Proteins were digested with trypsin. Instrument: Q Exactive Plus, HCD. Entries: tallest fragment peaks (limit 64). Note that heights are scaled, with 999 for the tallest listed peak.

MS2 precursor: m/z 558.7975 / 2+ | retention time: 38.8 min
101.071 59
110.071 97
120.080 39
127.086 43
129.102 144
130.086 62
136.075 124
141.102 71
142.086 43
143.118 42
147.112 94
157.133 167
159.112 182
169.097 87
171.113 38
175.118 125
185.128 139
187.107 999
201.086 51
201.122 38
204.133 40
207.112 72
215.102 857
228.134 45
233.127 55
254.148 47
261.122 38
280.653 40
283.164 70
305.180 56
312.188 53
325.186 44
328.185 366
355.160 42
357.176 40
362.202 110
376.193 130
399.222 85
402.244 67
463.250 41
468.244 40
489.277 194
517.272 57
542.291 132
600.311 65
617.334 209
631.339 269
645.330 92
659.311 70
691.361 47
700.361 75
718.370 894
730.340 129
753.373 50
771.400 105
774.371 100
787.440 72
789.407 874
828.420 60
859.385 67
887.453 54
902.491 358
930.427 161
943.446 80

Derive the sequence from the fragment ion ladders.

A precursor at m/z 558.7975 with charge 2+ means a neutral mass of 1115.580 Da.

Reading the y ions from the C-terminus, with water plus a proton (19.018) as the start:
y1 147.112: +128.094 = K
y2 204.133: +57.021 = G
y3 305.180: +101.047 = T
y4 362.202: +57.022 = G
y5 463.250: +101.048 = T
y7 631.339: +168.089 = possibly A + P (order not shown)
y8 718.370: +87.031 = S
y9 789.407: +71.037 = A
y10 902.491: +113.084 = L/I
Remaining mass between the last y ion and MH+: 214.10 = possibly D + V (order not shown)

b-ion series, N-terminus onward, starting at 1.007 (a proton):
b2 215.102: +214.095 = possibly D + V (order not shown)
b3 328.185: +113.083 = L/I
b4 399.222: +71.037 = A

Sequence with mass gaps: <214.095>LAS<168.089>TGTGK. Any L could be I.

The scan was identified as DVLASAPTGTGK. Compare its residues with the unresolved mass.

The gap of 214.095 is DV, calculated 214.095.
The gap of 168.089 is AP, calculated 168.090.
Total: 1115.582 Da calculated, 1115.580 Da from the precursor.

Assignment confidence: secure, 99%
Labelled peaks:
- 129.102: y1-18
- 130.086: y1-17
- 141.102: internal AP-28
- 147.112: y1
- 157.133: internal LA-28
- 169.097: internal AP
- 185.128: internal LA
- 187.107: a2
- 204.133: y2
- 215.102: b2
- 280.653: y6^2+
- 305.180: y3
- 328.185: b3
- 357.176: internal SAPT
- 362.202: y4
- 399.222: b4
- 463.250: y5
- 468.244: b5-18
- 542.291: y6-18
- 631.339: y7
- 700.361: y8-18
- 718.370: y8
- 771.400: y9-18
- 789.407: y9
- 902.491: y10